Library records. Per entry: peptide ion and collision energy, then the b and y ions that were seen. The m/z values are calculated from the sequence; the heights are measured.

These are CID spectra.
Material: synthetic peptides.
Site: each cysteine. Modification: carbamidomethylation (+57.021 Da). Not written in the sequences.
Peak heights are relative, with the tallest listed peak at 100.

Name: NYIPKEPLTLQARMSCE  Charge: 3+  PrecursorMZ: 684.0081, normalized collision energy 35
278.114	9	b2
308.091	11	y2
308.676	2	b5^2
373.198	2	b6^2
377.155	1	y6^2
391.198	30	b3
395.123	4	y3
421.724	1	b7^2
441.184	2	y7^2
478.266	1	b8^2
488.250	1	b4
497.726	3	y8^2
526.164	10	y4
528.790	3	b9^2
548.250	4	y9^2
585.332	7	b10^2
616.345	1	b5
649.361	11	b11^2
653.318	3	y11^2
745.388	1	b6
753.302	14	y6
762.930	32	b13^2
828.451	25	b14^2
830.413	100	y14^2
842.441	1	b7
871.967	68	b15^2
881.360	14	y7
886.955	40	y15^2
951.982	45	b16^2
955.525	5	b8
968.487	1	y16^2
994.444	2	y8
1056.572	4	b9
1095.492	1	y9
1169.656	2	b10
1305.629	1	y11
1434.672	1	y12

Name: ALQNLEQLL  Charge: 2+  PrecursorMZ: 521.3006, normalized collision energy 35
185.128	2	b2
245.186	12	y2
313.187	4	b3
373.245	78	y3
427.230	6	b4
502.287	100	y4
540.314	89	b5
615.371	4	y5
669.357	100	b6
729.414	8	y6
797.415	32	b7
857.473	1	y7
910.499	32	b8

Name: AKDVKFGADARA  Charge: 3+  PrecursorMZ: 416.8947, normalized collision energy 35
158.087	1	b3^2
159.100	1	y3^2
200.139	10	b2
246.156	1	y2
280.643	1	y6^2
315.166	5	b3
317.193	19	y3
345.203	4	b6^2
354.177	5	y7^2
373.713	2	b7^2
409.232	3	b8^2
418.225	1	y8^2
432.220	4	y4
466.745	9	b9^2
467.759	24	y9^2
502.264	1	b10^2
503.257	4	y5
525.272	100	y10^2
542.330	4	b5
560.279	10	y6
580.315	3	b11^2
589.320	1	y11^2
689.398	1	b6
707.347	7	y7
746.420	1	b7
835.442	1	y8

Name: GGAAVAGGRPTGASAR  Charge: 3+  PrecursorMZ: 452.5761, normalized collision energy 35
167.098	1	y3^2
175.119	1	y1
186.087	3	b3
231.127	1	y5^2
246.156	1	y2
257.124	9	b4
330.177	5	y7^2
333.188	1	y3
349.191	13	b9^2
356.193	31	b5
397.717	1	b10^2
404.225	1	y4
408.228	2	y8^2
427.230	37	b6
436.738	17	y9^2
461.247	1	y5
465.249	85	y10^2
476.752	1	b12^2
484.251	6	b7
500.768	100	y11^2
512.270	1	b13^2
541.273	2	b8
550.302	24	y12^2
555.786	1	b14^2
562.294	1	y6
585.821	20	y13^2
591.305	1	b15^2
621.339	1	y14^2
649.850	1	y15^2
659.347	10	y7
697.374	2	b9
794.427	1	b10
815.448	1	y8
895.474	1	b11

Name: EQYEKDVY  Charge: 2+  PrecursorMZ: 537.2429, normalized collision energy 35
182.081	100	y1
258.108	8	b2
281.150	5	y2
396.177	2	y3
397.172	1	b6^2
408.692	8	y6^2
421.172	2	b3
446.706	11	b7^2
524.271	34	y4
550.214	1	b4
653.314	22	y5
678.309	1	b5
793.336	4	b6
816.377	47	y6
892.405	56	b7
944.436	1	y7

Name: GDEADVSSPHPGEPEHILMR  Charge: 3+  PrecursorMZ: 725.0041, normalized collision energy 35
302.098	4	b3
306.159	1	y2
335.197	2	y5^2
373.135	8	b4
419.243	3	y3
448.245	4	y7^2
488.162	6	b5
498.207	5	b10^2
532.328	3	y4
541.277	10	y9^2
546.733	3	b11^2
575.244	5	b12^2
587.231	19	b6
589.803	9	y10^2
658.332	27	y11^2
669.386	9	y5
674.263	13	b7
688.292	17	b14^2
706.859	59	y12^2
750.375	23	y13^2
761.295	6	b8
793.891	100	y14^2
798.429	5	y6
821.342	3	b16^2
843.425	32	y15^2
858.348	7	b9
877.884	4	b17^2
895.482	8	y7
900.939	40	y16^2
934.427	8	b18^2
936.457	34	y17^2
995.406	6	b10
999.947	5	b19^2
1000.978	8	y18^2
1024.524	2	y8
1058.492	3	y19^2
1081.546	1	y9
1092.459	3	b11
1149.481	1	b12
1178.599	8	y10
1278.523	1	b13
1315.658	1	y11
1504.619	1	b15
1685.843	1	y15
1800.870	1	y16

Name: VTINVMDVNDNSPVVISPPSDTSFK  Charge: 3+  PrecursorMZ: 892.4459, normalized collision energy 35
294.181	1	y2
314.207	1	b3
381.213	2	y3
391.190	2	y7^2
428.250	4	b4
439.716	19	y8^2
482.261	2	y4
483.232	3	y9^2
527.319	7	b5
539.774	5	y10^2
597.288	1	y5
638.843	1	y12^2
658.359	6	b6
684.320	2	y6
730.885	3	y14^2
773.386	5	b7
781.373	5	y7
787.907	3	y15^2
845.420	6	y16^2
872.455	14	b8
878.425	100	y8
951.976	3	y18^2
965.457	69	y9
986.498	5	b9
1009.489	4	y19^2
1078.542	22	y10
1124.544	2	y21^2
1177.610	8	y11
1181.565	3	y22^2
1215.567	5	b11
1276.678	1	y12
1288.631	1	y24^2
1302.599	9	b12
1373.731	2	y13
1399.652	2	b13
1498.721	5	b14
1597.789	3	b15
1710.873	1	b16
1797.905	1	b17

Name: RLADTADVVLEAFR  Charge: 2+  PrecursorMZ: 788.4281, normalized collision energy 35
270.192	1	b2
322.187	1	y2
341.230	4	b3
372.188	1	b7^2
393.224	16	y3
417.248	1	y7^2
421.722	1	b8^2
456.257	64	b4
471.256	2	b9^2
510.280	1	y9^2
522.267	3	y4
527.798	1	b10^2
557.304	2	b5
592.320	1	b11^2
618.317	2	y11^2
627.838	1	b12^2
628.341	3	b6
635.351	4	y5
653.836	19	y12^2
701.372	1	b13^2
710.378	1	y13^2
734.420	5	y6
743.368	62	b7
833.488	74	y7
842.437	10	b8
941.505	15	b9
948.515	6	y8
1019.552	6	y9
1054.589	8	b10
1120.600	100	y10
1183.632	24	b11
1235.627	5	y11
1254.669	7	b12
1306.664	7	y12
1401.737	8	b13
1419.748	9	y13